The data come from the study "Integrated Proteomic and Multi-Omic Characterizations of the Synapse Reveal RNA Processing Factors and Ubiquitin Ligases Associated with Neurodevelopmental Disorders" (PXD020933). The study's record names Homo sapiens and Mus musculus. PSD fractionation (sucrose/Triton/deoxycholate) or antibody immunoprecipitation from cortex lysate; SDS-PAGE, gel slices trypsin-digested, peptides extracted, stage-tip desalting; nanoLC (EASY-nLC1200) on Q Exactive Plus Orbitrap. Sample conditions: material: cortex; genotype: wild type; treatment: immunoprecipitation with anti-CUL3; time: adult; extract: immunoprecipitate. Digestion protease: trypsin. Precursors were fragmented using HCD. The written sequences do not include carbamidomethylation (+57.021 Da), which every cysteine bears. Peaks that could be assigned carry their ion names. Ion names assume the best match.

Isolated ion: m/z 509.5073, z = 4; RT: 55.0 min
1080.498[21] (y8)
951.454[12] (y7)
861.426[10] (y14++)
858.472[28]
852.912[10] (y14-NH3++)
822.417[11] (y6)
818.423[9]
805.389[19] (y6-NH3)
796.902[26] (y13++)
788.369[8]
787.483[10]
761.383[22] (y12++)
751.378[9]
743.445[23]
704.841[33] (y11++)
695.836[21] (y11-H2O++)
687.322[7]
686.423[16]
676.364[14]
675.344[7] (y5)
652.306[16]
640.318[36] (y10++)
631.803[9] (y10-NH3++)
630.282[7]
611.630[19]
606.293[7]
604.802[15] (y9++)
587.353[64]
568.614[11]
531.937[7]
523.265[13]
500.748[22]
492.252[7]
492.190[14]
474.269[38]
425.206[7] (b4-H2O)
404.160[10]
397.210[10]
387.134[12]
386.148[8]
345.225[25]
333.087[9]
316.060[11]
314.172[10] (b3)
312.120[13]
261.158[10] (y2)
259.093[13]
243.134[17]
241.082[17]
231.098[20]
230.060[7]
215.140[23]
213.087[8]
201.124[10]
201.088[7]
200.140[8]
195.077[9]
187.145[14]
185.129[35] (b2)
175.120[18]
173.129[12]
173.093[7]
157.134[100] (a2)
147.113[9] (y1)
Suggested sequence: ALEEALEAKEEFERQ[Deamidated]NK
Estimated confidence: leaning
Could also be: ALEEALEAKEEFERQN[Deamidated]K (doubtful)